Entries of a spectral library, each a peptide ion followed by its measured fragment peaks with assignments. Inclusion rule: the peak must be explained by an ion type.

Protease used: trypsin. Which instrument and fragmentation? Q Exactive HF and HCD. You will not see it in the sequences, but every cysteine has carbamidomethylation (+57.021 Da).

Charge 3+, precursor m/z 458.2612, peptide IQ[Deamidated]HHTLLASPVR
```text
110.072, 677 [immonium H]
158.092, 56 [y1-NH3]
159.077, 61 [int(AS)]
169.134, 94 [int(PV-CO)]
175.119, 496 [y1]
186.124, 209 [y3^2]
197.129, 108 [int(PV)]
215.139, 260 [a2]
221.104, 72 [int(HT-H2O)]
239.114, 110 [int(HT)]
243.135, 75 [b2]
267.109, 113 [int(Q[Deamidated]H)]
274.188, 91 [y2]
275.126, 246 [int(HH)]
300.648, 99 [b5-H2O^2]
309.654, 158 [b5^2]
352.199, 333 [a3]
354.214, 242 [y3-NH3]
357.190, 78 [b6-H2O^2]
366.197, 167 [b6^2]
371.241, 468 [y3]
380.193, 108 [b3]
404.166, 55 [int(Q[Deamidated]HH)]
441.248, 62 [y4-NH3]
488.290, 176 [y9-H2O^2]
497.298, 70 [y9^2]
511.300, 94 [y5-H2O]
517.251, 105 [b4]
529.310, 1000 [y5]
600.290, 233 [b5-H2O]
618.301, 244 [b5]
642.394, 563 [y6]
713.374, 160 [b6-H2O]
731.384, 185 [b6]
755.480, 145 [y7]
856.525, 207 [y8]
993.587, 93 [y9]
```
Confidence in the match: 0.95

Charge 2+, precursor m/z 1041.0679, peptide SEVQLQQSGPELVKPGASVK
```text
147.113, 148 [y1]
217.082, 240 [b2]
316.150, 209 [b3]
370.212, 192 [int(QLQ)]
444.210, 344 [b4]
557.291, 310 [b5]
558.328, 1000 [y6]
685.353, 126 [b6]
686.421, 351 [y7]
754.410, 166 [y15-NH3^2]
874.993, 114 [y17-NH3^2]
1124.664, 245 [y11]
1181.690, 281 [y12]
1268.719, 279 [y13]
1379.748, 165 [y14-NH3]
1396.775, 225 [y14]
```
Confidence in the match: 0.99

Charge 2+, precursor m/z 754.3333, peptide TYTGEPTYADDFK
```text
120.081, 33 [immonium F]
129.103, 84 [y1-H2O]
130.087, 33 [y1-NH3]
131.082, 21 [int(TG-CO)]
136.076, 216 [immonium Y]
141.066, 21 [int(TG-H2O)]
147.113, 67 [y1]
159.077, 126 [int(TG)]
171.113, 28 [int(PT-CO)]
181.098, 33 [int(PT-H2O)]
187.072, 117 [int(GE)]
199.109, 48 [int(PT)]
237.124, 1000 [a2]
265.119, 293 [b2]
270.109, 56 [int(TGE-H2O)]
288.120, 105 [int(TGE)]
294.182, 149 [y2]
304.130, 32 [int(YTG-H2O)]
322.141, 23 [int(YTG)]
344.161, 26 [int(PTY-H2O)]
348.156, 24 [b3-H2O]
362.173, 30 [int(PTY)]
366.167, 43 [b3]
371.157, 25 [y6-NH3^2]
405.176, 41 [b4-H2O]
409.209, 70 [y3]
423.189, 21 [b4]
433.211, 20 [int(PTYA)]
465.163, 31 [int(YADD)]
478.723, 58 [y8^2]
506.228, 31 [y4-H2O]
507.214, 19 [y4-NH3]
524.236, 90 [y4]
534.221, 50 [b5-H2O]
548.237, 72 [int(PTYAD)]
595.273, 118 [y5]
663.263, 120 [int(PTYADD)]
758.337, 98 [y6]
859.383, 50 [y7]
938.426, 36 [y8-H2O]
956.438, 427 [y8]
1067.466, 18 [y9-H2O]
1142.503, 81 [y10]
1243.550, 107 [y11]
```
Confidence in the match: 0.99